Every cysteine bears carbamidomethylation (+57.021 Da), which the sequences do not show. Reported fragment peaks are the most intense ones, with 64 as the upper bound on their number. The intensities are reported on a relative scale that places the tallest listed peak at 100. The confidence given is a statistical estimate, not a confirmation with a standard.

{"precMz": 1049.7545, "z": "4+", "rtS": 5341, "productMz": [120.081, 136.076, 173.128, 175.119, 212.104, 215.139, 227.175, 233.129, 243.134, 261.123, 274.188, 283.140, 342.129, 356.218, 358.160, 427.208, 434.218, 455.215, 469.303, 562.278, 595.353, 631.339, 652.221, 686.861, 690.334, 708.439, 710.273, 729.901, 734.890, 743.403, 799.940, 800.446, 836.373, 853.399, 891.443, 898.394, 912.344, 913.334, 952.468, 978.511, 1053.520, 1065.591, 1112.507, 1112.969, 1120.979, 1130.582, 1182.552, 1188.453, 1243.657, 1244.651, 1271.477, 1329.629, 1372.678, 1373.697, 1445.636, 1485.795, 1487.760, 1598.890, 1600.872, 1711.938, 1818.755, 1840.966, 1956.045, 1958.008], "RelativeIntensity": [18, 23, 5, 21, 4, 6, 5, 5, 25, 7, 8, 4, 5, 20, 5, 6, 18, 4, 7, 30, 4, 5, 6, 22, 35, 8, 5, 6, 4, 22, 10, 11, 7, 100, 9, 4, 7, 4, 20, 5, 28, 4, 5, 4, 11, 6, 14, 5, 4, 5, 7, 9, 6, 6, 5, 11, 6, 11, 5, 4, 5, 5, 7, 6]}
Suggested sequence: IELLGSYDPQKQLIIEDPYYGNDSDFETVYQQCVR (0.99)
Modifications: only the fixed ones
Share of listed intensity explained: 81%
Organism: Homo sapiens
Measured neutral mass: 4194.989 Da
Stretches of unproven order: I1-E2, G5-D8, P9-K11, I15-D17, P18-D25
Assigned peaks:
  175.119 y1
  274.188 y2
  434.218 y3
  562.278 y4
  690.334 y5
  853.399 y6
  427.208 y6^2
  952.468 y7
  1053.520 y8
  1182.552 y9
  1329.629 y10
  1120.979 y18^2
  243.134 b2
  356.218 b3
  469.303 b4
  891.443 b8
  1244.651 b11
  686.861 b12^2
  1485.795 b13
  743.403 b13^2
  1598.890 b14
  799.940 b14^2
  1956.045 b17
  978.511 b17^2
  836.373 y6-17
  595.353 b6-18
  734.890 b13-17^2
  215.139 a2
  227.175 internal-LL
  233.129 internal-PY-28
  261.123 internal-PY
  342.129 internal-EDP
  358.160 internal-IED
  455.215 internal-IEDP
  708.439 internal-PQKQLI
  120.081 immonium F
  136.076 immonium Y
  800.446 b14^2 13C

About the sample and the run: Species sampled: Homo sapiens. The sample: extract: whole proteome; method: triplex SILAC (light/medium/heavy), basic reversed-phase fractionation, Q Exactive; silac mix: light DMSO, medium lenalidomide 1 uM, heavy lenalidomide 10 uM; fraction: 10. The proteins underwent trypsin digestion. Fragmentation: HCD.